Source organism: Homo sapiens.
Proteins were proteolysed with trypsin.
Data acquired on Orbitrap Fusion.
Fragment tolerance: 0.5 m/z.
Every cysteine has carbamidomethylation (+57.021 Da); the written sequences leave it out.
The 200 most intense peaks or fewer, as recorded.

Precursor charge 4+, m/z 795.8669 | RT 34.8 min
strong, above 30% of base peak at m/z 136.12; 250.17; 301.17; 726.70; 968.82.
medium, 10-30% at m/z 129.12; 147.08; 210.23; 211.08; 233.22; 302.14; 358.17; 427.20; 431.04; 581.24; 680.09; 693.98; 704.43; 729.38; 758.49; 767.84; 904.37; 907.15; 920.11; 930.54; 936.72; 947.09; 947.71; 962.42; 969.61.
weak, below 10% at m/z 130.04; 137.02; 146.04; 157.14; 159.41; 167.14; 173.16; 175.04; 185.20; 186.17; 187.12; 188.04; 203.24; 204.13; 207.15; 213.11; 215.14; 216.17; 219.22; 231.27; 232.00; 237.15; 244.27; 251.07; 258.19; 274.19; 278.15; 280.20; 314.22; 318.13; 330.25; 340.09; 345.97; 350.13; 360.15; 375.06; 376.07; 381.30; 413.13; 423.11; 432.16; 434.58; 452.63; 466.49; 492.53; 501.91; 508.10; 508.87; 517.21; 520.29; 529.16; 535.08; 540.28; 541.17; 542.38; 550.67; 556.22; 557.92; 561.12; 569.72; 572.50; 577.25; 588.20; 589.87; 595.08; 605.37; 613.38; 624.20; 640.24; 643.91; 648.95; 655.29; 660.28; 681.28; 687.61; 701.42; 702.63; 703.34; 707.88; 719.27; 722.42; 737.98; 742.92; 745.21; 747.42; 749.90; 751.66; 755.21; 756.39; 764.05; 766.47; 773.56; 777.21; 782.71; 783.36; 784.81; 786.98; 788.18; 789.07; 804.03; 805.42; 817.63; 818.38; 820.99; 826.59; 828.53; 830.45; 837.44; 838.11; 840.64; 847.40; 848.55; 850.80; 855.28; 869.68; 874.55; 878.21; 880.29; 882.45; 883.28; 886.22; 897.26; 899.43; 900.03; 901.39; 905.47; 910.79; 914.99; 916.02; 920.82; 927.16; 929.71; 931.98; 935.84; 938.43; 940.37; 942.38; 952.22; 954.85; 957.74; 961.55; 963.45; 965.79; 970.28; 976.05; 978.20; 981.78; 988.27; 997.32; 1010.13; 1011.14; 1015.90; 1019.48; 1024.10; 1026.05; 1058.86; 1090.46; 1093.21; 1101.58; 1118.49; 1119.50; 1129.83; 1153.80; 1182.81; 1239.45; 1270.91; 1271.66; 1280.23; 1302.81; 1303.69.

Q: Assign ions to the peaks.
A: 147.08 = y(1) +K | 204.13 = y(2) +G | 301.17 = y(3) +P | 756.39 = y(7) | 883.28 = y(16)++ | 826.59 = y(22)+++ | 907.15 = y(24)+++ +LE | 968.82 = y(26)+++ +PS | 278.15 = b(2) +NY | 375.06 = b(3) +P | 704.43 = b(6) +SLE | 129.12 = y(1)-H2O | 187.12 = y(2)-NH3 | 358.17 = b(3)-NH3 | 250.17 = a(2) | 680.09 = b(18)+++ or y(12)++ | 136.12 = immonium Y

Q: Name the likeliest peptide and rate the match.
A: NYPSLELDKM[Oxidation]AHGYGEESEEERGLEPGK
Confidence: 0.98

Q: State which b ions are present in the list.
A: b2, b3 and b6.

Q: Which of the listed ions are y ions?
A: y1, y2, y3, y7, y16, y22, y24 and y26.

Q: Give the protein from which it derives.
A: Secretogranin-1 (CHGB, P05060), residues 388 to 415.